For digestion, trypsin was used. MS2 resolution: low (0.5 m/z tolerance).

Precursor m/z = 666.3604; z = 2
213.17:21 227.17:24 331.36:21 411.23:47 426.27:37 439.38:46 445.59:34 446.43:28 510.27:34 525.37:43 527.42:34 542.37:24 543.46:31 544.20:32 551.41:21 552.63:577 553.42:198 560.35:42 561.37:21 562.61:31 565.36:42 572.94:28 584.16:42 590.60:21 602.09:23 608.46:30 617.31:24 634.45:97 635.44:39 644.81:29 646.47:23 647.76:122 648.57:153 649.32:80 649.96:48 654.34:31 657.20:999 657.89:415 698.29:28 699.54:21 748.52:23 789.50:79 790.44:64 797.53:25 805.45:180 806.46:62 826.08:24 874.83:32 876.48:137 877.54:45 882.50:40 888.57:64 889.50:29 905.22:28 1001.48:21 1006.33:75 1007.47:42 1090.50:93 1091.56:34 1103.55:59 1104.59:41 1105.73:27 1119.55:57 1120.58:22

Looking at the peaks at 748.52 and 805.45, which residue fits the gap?
Observed difference: 56.93. Matching residue: glycine (G). Residue mass: 57.02.

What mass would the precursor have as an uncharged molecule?
Neutral mass: 1330.706 Da; formula: (m/z − 1.00728) × 2.

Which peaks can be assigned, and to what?
634.45: y6, 748.52: y7, 805.45: y8, 876.48: y9, 1090.50: y11, 527.42: b5, 584.16: b6, 698.29: b7, 617.31: y6-NH3, 510.27: b5-NH3, 657.20: parent-H2O(2+), 635.44: y6 13C, 806.46: y8 13C, 877.54: y9 13C, 1091.56: y11 13C

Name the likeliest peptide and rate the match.
1) QIDVAGNTSSVIK (confidence 99%)

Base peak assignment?
That's parent-H2O(2+) at m/z 657.20, in other words the whole peptide after loss of water.

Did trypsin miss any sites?
Count: 0.